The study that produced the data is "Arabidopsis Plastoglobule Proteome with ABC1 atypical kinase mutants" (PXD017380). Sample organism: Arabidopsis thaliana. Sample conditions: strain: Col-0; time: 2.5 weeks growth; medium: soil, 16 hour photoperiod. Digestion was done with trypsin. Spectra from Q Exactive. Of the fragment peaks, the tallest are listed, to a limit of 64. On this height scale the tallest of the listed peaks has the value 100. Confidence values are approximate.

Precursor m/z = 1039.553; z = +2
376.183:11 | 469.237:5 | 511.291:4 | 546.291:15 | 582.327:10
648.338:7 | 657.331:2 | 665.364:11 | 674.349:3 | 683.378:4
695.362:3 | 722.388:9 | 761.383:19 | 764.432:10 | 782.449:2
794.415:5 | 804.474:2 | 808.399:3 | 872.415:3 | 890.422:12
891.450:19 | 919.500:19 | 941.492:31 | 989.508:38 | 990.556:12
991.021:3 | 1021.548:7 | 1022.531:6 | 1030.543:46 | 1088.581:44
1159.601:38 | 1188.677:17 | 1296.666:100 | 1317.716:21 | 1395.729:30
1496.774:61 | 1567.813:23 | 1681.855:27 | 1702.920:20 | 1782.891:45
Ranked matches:
1) PVVTNATVHAVVESQGLNDK - very high, 99%
Molecular formula: C89H148N26O31
Calculated mass: 2077.0804 Da
Share of listed intensity explained: 85%
Order taken from the database: G16-L17, N18-K20
Fragment matches: 376.183 = y3, 546.291 = y5, 674.349 = y6, 761.383 = y7, 890.422 = y8, 989.508 = y9, 1159.601 = y11, 1296.666 = y12, 1395.729 = y13, 1496.774 = y14, 1567.813 = y15, 1681.855 = y16, 1782.891 = y17, 941.492 = y18 2+, 991.021 = y19 2+, 511.291 = b5, 582.327 = b6, 683.378 = b7, 782.449 = b8, 919.500 = b9, 990.556 = b10, 1188.677 = b12, 1317.716 = b13, 1702.920 = b17, 657.331 = y6-NH3, 872.415 = y8-H2O, 665.364 = b7-H2O, 764.432 = b8-H2O, 1030.543 = precursor-H2O 2+